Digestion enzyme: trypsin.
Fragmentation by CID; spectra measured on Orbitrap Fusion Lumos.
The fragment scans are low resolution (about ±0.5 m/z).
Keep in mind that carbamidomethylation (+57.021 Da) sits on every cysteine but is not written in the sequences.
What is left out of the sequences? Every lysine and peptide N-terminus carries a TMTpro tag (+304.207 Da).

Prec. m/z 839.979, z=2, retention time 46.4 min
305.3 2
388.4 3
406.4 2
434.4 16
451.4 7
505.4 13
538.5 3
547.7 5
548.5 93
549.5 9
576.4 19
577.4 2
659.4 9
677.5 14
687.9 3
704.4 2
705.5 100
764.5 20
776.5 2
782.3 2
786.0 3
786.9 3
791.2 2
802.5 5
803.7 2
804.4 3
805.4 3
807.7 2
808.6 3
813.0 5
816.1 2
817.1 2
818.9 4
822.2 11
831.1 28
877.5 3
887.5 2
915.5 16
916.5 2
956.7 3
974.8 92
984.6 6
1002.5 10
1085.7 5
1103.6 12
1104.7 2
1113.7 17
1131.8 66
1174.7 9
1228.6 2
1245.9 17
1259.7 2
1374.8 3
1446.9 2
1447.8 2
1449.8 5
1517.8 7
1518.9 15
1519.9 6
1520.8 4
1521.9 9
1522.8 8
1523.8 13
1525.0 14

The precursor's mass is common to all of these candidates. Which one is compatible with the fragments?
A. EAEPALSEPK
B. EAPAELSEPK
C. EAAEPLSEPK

C, i.e. EAAEPLSEPK. Compare the matched b and y ions: 14 for A, 14 for B and 18 for C.

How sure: 0.99
Ions assigned: 406.4 = a1; 434.4 = b1; 451.4 = y1; 505.4 = b2; 548.5 = y2 or a3; 576.4 = b3; 577.4 = b3+i; 659.4 = y3-18; 677.5 = y3; 705.5 = b4; 764.5 = y4; 802.5 = b5; 803.7 = b5+i; 831.1 = parent-18(2+); 877.5 = y5; 915.5 = b6; 916.5 = b6+i; 956.7 = y6-18; 974.8 = y6; 984.6 = b7-18; 1002.5 = b7; 1085.7 = y7-18; 1103.6 = y7; 1104.7 = y7+i; 1113.7 = b8-18; 1131.8 = b8; 1174.7 = y8; 1245.9 = y9